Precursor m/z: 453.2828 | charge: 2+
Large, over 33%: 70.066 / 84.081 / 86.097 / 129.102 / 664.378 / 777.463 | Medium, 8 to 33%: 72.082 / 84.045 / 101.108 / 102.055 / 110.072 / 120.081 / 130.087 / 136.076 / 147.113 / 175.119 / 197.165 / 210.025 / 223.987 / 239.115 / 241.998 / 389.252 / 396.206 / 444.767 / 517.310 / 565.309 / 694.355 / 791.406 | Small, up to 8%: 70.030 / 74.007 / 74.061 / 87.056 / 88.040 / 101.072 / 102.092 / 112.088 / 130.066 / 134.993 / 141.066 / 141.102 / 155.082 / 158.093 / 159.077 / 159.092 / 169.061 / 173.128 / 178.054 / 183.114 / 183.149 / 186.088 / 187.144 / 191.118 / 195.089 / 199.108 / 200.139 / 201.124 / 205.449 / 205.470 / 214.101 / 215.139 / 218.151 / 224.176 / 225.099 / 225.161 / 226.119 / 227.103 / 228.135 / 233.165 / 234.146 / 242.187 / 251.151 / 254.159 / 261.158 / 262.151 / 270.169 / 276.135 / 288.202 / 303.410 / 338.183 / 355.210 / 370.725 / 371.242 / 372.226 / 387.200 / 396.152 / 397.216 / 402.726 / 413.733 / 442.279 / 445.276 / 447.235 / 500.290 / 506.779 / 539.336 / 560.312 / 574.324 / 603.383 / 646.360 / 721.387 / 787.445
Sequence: KLFQTLR (prob. 0.99)
Modified residues: none; Molecular formula: C42H72N12O10; Calculated mass: 904.5494 Da; Mass error: +1.8 ppm; Intensity explained: 42%; Bonds covered: 6 of 6; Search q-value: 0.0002; Protein: Fanconi anemia group D2 protein (FANCD2, Q9BXW9); Location: 78-84; Organism: Homo sapiens; Neutral mass: 904.551 Da
Interpreted peaks:
y1 175.119
y2 288.202
y5 664.378
y6 777.463
b2 242.187
b3 389.252
b4 517.310
y1-NH3 158.093
y5-H2O 646.360
b2-H2O 224.176
b2-NH3 225.161
b3-H2O 371.242
b3-NH3 372.226
b4-NH3 500.290
a1 101.108
prec-NH3^2+ 444.767
T immonium 74.061
Q-NH3 immonium 84.045
K-NH3 immonium 84.081
L/I immonium 86.097
Q immonium 101.072
R-NH3 immonium 112.088
F immonium 120.081

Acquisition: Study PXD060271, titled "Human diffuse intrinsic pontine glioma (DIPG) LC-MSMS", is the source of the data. The sample was prepared from Homo sapiens. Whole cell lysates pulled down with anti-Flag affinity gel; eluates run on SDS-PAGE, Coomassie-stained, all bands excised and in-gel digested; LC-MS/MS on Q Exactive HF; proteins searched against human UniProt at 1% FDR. Sample conditions: material: cells; extract: anti-Flag immunoprecipitation. Enzymatic digestion was performed using trypsin. The mass spectrometer used was Q Exactive HF, with HCD as the fragmentation method.